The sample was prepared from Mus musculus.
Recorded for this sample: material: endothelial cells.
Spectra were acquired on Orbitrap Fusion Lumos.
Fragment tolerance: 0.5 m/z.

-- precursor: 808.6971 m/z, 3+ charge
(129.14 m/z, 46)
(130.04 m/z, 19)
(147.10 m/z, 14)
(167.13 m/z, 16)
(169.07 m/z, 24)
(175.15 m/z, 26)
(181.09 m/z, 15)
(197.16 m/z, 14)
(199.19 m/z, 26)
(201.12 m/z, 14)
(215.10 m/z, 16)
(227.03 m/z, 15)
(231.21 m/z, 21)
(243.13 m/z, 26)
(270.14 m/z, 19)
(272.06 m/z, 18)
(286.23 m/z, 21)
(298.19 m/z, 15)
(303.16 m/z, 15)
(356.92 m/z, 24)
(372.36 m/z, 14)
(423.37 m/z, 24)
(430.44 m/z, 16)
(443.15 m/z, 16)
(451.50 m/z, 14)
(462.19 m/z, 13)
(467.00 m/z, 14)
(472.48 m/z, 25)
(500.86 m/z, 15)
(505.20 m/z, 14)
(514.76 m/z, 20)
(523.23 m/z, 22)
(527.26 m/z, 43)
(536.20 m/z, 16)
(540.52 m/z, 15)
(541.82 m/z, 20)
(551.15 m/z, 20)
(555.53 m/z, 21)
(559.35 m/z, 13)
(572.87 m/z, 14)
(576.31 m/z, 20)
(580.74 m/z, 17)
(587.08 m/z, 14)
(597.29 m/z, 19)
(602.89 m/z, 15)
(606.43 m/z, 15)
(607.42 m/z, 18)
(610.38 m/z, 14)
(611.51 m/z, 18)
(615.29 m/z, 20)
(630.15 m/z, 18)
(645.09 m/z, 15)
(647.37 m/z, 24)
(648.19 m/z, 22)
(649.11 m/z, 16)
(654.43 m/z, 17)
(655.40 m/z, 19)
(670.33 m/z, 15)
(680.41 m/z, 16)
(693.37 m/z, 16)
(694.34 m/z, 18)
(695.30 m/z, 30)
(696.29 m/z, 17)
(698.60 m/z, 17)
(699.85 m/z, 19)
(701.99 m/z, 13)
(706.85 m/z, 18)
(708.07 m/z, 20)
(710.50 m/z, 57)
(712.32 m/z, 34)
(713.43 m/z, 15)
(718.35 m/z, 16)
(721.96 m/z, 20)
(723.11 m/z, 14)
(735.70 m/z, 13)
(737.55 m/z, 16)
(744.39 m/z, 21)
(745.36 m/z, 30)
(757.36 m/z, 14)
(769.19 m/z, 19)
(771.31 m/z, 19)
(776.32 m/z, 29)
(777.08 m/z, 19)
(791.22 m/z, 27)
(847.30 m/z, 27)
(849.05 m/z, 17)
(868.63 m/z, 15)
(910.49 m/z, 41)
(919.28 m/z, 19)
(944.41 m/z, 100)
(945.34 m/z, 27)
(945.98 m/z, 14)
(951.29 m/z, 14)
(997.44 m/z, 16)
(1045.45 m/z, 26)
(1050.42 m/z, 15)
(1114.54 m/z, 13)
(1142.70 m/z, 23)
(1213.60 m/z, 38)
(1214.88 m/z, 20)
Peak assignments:
  175.15 y1
  215.10 a2
  243.13 b2
  505.20 y4
  541.82 b9(2+)
  576.31 y5
  607.42 y12(2+)
  647.37 y6
  712.32 b20(3+)
  771.31 y15(2+) or y21(3+)
  776.32 y7
  847.30 y8
  944.41 y9
  945.34 y9 isotope
  1045.45 y10
  1213.60 y12
Sequences that fit:
- [Acetyl]-AEM[Oxidation]KS[Phospho]PTKAEPATPAEAAQSDR | likely, 70%
- [Acetyl]-AEM[Oxidation]KSPT[Phospho]KAEPATPAEAAQSDR | unlikely, 25%
Too few site-determining ions to place the modification firmly.
Taxon: Mus musculus; Observed mass: 2423.069 Da